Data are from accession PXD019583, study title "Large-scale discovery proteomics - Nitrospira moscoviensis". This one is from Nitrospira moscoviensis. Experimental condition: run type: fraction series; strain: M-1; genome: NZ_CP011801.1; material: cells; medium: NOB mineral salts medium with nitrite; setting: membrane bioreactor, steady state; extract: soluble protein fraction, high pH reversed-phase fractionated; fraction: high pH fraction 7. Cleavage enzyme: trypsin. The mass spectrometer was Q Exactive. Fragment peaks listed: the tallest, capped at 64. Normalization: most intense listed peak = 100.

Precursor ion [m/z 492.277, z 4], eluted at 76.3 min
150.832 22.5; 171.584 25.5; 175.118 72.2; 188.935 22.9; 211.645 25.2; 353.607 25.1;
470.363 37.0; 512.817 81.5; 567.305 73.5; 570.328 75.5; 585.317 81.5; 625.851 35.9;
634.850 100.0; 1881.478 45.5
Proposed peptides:
1. IRPMSLEDLLQREPIR [90%]
Formula: C85H148N26O25S
Calculated monoisotopic mass: 1965.0830 Da
Protein match: Putative polysaccharide biosynthesis protein EpsC (epsC, A0A0K2GFY8)
Precursor neutral mass: 1965.079 Da
Residues whose order the peaks leave open: I1-S5, L9-I15
Annotation: y1 (175.118), y8++ (512.817), b5-H2O (567.305), y9++ (570.328), b5 (585.317), y10-H2O++ (625.851), y10++ (634.850)